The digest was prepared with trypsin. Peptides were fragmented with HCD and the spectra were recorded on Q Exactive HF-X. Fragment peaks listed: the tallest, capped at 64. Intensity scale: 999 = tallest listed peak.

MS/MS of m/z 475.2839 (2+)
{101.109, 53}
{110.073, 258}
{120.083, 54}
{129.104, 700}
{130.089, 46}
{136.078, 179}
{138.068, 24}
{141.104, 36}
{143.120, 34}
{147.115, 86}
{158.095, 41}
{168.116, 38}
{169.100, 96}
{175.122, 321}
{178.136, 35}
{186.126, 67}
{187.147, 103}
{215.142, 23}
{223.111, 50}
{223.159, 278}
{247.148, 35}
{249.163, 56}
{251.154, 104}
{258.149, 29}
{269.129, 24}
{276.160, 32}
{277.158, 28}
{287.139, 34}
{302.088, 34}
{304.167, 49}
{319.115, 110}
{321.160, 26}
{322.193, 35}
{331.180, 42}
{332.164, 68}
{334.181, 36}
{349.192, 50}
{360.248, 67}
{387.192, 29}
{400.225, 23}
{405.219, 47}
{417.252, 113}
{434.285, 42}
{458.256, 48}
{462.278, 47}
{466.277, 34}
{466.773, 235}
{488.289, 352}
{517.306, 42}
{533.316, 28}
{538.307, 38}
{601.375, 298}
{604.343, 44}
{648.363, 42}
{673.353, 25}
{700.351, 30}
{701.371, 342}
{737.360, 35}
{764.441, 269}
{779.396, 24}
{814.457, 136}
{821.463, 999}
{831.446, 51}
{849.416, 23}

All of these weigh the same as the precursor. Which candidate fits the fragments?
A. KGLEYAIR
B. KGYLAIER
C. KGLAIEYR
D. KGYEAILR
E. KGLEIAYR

Answer: B

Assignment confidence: 99%
Peak assignments:
- 101.109: a1
- 136.078: imm(Y)
- 158.095: y1-17
- 168.116: b2-18
- 169.100: b2-17
- 175.122: y1
- 186.126: b2
- 249.163: int(YL-28)
- 277.158: int(YL)
- 287.139: y2-17
- 304.167: y2
- 331.180: b3-18
- 332.164: b3-17
- 334.181: int(GYL)
- 349.192: b3
- 400.225: y3-17
- 405.219: int(GYLA)
- 417.252: y3
- 434.285: a4
- 462.278: b4
- 466.277: precursor-18^2
- 466.773: precursor-17^2
- 488.289: y4
- 533.316: b5
- 601.375: y5
- 764.441: y6
- 821.463: y7